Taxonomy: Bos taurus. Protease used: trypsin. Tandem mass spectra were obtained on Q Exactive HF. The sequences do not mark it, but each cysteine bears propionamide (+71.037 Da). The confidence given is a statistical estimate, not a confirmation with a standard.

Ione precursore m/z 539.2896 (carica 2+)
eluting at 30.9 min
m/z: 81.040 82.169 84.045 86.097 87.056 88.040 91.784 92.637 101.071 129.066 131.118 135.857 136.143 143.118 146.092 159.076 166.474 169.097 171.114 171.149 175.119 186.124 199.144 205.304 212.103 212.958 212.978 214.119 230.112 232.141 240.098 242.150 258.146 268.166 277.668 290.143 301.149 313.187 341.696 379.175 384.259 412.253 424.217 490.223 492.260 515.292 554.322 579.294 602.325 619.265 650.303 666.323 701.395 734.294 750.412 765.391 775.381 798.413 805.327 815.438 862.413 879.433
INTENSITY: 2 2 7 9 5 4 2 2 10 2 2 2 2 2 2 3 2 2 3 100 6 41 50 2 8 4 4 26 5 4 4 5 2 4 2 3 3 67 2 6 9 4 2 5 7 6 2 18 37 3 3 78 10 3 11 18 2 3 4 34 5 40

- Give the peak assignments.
  86.10: L/I immonium; 87.06: N immonium; 171.15: a2; 175.12: y1; 186.12: int VN-CO; 199.14: b2; 214.12: int VN; 232.14: y2; 301.15: int NVS; 313.19: b3; 379.18: y3; 384.26: a4; 412.25: b4; 492.26: y4; 515.29: y5-CH4SO; 579.29: y5; 602.33: y6-CH4SO; 666.32: y6; 701.40: y7-CH4SO; 765.39: y7; 815.44: y8-CH4SO; 862.41: y8-NH3; 879.43: y8

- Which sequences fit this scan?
  VVNVSSIM[Oxidation]GR, probability 0.99
Likely also present: IQALQQQADEAEDR (3+, m/z 538.93): 242.15: b2; 290.14: y2; 490.22: y4; 619.27: y5; 734.29: y6; 805.33: y7